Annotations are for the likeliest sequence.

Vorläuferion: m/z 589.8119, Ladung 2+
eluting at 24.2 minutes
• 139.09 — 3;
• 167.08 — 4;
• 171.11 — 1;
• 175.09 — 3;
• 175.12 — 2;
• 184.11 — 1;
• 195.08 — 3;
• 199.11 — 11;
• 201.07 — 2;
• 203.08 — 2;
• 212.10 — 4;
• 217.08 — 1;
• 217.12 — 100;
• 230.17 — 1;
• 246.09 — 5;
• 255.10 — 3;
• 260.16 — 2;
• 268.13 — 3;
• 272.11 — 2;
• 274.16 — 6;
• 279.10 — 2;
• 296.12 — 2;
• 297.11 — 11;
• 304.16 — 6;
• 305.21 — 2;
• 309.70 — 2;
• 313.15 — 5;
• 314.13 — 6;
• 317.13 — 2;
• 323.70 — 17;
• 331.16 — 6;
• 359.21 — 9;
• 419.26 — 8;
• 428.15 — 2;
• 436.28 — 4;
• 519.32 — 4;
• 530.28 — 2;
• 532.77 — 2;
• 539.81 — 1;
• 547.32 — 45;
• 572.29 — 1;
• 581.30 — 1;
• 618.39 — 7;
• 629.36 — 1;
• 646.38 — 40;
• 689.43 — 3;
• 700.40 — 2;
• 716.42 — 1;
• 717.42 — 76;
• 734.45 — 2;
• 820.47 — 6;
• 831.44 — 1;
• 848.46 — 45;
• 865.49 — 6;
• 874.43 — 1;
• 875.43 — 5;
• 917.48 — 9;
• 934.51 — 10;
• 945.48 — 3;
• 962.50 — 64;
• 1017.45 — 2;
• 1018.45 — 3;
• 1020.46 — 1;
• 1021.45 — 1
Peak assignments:
- internal VA, 171.11
- internal AM-28, 175.09
- internal NP-28, 184.11
- y(2)-18, 199.11
- internal AM, 203.08
- internal NP, 212.10
- y(2), 217.12
- internal MN, 246.09
- intact tag, 305.21
- y(3)-18, 313.15
- y(3)-17, 314.13
- internal AMN, 317.13
- y(3), 331.16
- b(1), 419.26
- a(2), 519.32
- b(2), 547.32
- precursor-17^2, 581.30
- a(3), 618.39
- b(3)-17, 629.36
- b(3), 646.38
- a(4), 689.43
- b(4)-17, 700.40
- b(4), 717.42
- a(5), 820.47
- b(5)-17, 831.44
- b(5), 848.46
- a(6), 934.51
- b(6)-17, 945.48
- b(6), 962.50
Candidate sequences:
1. [TMTpro]-NQVAMNPT - 99%
Mods: a TMTpro tag on the N-terminus
Chemical formula: C43[13C]7H84N12[15N]2O16S
Monoisotopic mass: 1177.6086 Da
Error: +0.6 ppm
Cleavages seen: 6 of 7
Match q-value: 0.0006
Residues whose order the peaks leave open: P7-T8

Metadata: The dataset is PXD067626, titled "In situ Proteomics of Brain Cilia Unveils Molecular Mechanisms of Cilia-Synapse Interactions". The biological material was derived from Mus musculus. Experimental condition: extract: streptavidin-enriched biotinylated proteins; fraction: fraction 4. Digestion protease: trypsin. MS2 fragmentation method: HCD.